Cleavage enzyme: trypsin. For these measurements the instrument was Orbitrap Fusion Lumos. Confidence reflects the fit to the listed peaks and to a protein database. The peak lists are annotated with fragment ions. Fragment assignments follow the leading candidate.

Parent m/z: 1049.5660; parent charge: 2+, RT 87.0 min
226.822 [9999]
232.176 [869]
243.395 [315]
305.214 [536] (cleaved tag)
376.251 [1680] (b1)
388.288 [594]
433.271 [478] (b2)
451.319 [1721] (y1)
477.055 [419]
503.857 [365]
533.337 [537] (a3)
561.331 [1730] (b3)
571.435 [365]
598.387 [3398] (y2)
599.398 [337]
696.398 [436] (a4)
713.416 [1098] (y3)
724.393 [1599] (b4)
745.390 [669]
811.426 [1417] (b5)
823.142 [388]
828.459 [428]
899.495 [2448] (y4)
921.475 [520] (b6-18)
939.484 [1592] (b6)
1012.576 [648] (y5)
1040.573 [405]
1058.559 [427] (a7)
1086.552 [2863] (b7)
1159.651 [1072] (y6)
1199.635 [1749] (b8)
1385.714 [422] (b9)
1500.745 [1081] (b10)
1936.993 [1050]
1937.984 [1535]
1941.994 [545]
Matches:
1. [+304.2071]-AGQYSQFIWDFK[+304.2071] (prob. 99%)
Mods: a TMTpro tag on the N-terminus and a TMTpro tag on K12
Share of listed intensity explained: 60%
Bonds covered: 11 of 11
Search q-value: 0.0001
Neutral mass: 2097.117 Da
Stretches of unproven order: none